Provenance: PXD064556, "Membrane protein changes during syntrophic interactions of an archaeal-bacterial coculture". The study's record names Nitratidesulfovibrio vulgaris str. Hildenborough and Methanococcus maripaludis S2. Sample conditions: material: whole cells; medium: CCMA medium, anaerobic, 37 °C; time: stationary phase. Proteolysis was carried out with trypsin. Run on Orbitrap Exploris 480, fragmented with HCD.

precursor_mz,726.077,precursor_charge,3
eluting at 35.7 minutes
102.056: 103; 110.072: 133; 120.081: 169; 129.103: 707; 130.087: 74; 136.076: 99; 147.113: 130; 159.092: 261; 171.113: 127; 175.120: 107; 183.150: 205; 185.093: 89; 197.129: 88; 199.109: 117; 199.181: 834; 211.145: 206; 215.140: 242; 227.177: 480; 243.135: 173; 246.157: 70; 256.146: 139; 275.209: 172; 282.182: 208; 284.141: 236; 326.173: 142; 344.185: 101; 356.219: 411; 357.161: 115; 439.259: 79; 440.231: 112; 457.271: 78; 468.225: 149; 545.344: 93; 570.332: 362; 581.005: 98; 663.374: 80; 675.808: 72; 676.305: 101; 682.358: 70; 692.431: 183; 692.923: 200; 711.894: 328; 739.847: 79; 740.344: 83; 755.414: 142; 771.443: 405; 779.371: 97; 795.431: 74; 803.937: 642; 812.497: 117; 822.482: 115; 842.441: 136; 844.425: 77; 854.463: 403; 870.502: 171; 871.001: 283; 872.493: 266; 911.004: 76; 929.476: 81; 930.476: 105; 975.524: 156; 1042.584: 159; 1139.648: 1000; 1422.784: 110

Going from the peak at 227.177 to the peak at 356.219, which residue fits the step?
A gap of 129.042 fits glutamate (E), residue mass 129.043.

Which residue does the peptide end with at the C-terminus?
K (lysine).

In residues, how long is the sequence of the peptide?
It contains 19 residues.

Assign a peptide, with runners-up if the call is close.
* LIEITPSPWPGITPELREK	0.99

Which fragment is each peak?
102.056: imm. E; 129.103: y1-H2O+; 130.087: y1-NH3+; 147.113: y1+; 159.092: imm. W; 171.113: GI internal; 185.093: PS internal; 197.129: IT-H2O internal; 199.109: TP internal; 199.181: a2+; 215.140: IT internal; 227.177: b2+; 243.135: IE internal; 256.146: PW-CO internal; 284.141: PW internal; 326.173: EIT-H2O internal; 344.185: EIT internal; 356.219: b3+; 457.271: IEIT internal; 468.225: PSPW internal; 545.344: y4+; 570.332: y10++; 663.374: y11++; 711.894: y12++; 755.414: y13++; 771.443: y6+; 795.431: y14-NH3++; 803.937: y14++; 854.463: y15++; 872.493: y7+; 911.004: y16++; 975.524: y17++; 1042.584: y9+; 1139.648: y10+; 1422.784: y12+

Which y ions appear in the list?
y1, y4, y6, y7, y9, y10, y11, y12, y13, y14, y15, y16 and y17.